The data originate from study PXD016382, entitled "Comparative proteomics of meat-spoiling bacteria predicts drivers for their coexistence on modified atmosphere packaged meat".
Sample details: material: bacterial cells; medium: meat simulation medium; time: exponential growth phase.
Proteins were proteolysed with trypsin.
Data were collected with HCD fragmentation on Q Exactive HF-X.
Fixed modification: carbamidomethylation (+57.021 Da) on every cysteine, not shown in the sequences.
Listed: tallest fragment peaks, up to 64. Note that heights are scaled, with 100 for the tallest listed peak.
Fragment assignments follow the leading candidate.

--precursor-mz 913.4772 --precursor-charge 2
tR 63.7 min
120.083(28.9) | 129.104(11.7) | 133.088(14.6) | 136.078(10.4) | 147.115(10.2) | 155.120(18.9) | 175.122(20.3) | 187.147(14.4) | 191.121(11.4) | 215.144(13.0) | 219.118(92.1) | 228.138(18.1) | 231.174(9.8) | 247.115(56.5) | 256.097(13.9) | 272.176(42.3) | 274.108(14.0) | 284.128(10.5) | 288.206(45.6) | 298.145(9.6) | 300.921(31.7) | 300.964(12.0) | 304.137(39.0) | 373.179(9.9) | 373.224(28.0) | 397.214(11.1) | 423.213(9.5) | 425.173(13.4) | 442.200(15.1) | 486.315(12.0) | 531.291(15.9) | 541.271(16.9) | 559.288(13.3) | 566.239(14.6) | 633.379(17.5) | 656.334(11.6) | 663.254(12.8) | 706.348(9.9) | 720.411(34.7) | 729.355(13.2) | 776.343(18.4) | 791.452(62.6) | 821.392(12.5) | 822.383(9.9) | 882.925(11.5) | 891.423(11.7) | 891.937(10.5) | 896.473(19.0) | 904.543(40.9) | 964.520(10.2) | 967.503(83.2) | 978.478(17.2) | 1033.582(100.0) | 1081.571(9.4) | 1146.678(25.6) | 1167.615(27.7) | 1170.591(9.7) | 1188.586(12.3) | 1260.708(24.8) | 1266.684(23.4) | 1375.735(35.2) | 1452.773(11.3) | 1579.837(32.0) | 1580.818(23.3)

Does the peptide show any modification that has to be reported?
Yes, it bears oxidation on M1.

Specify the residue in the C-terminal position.
Arginine, symbol R.

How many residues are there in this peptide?
The peptide is 16 residues long.

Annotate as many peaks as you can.
y9 1033.582; a2 219.118; y7 791.452; b2 247.115; y2 272.176; y8 904.543; b3 304.137; y12 1375.735; y6 720.411; y14 1579.837; F immonium 120.083; y3 373.224; y10 1146.678; y11 1260.708; y1 175.122; b7-NH3 776.343; int(NI) 228.138; y5 633.379; b5 566.239; int(LT-CO) 187.147; int(LT) 215.144; b6-NH3 663.254; y4 486.315

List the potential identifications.
1. M[Oxidation]VGFDNIEIASFLTPR, very high, 99%